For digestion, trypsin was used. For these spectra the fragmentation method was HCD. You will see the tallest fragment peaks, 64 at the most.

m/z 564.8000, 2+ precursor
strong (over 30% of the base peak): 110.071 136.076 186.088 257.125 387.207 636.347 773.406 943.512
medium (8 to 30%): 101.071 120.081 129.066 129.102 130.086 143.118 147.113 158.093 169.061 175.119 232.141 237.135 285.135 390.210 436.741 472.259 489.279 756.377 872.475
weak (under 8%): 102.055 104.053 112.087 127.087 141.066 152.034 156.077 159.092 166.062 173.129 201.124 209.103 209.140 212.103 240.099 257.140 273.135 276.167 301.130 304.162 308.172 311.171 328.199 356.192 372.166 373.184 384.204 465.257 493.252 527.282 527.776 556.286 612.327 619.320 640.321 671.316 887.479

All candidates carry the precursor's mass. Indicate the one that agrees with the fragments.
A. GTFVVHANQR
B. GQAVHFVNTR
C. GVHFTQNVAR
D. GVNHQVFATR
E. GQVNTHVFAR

It is B, GQAVHFVNTR.

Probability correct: 0.99
Peaks accounted for: 101.071 (imm(Q)); 110.071 (imm(H)); 112.087 (imm(R-NH3)); 120.081 (imm(F)); 158.093 (a2); 169.061 (b2-NH3); 175.119 (y1); 186.088 (b2); 209.140 (internal VH-CO); 237.135 (internal VH); 240.099 (b3-NH3); 257.125 (b3); 257.140 (internal HF-CO); 276.167 (y2); 285.135 (internal HF); 308.172 (internal AVH); 328.199 (a4); 356.192 (b4); 373.184 (y3-NH3); 384.204 (internal VHF); 387.207 (y6++); 390.210 (y3); 436.741 (y7++); 465.257 (a5); 472.259 (y8++); 489.279 (y4); 493.252 (b5); 527.282 (y9-H2O++); 527.776 (y9-NH3++); 556.286 (p-NH3++); 612.327 (a6); 619.320 (y5-NH3); 636.347 (y5); 640.321 (b6); 756.377 (y6-NH3); 773.406 (y6); 872.475 (y7); 943.512 (y8)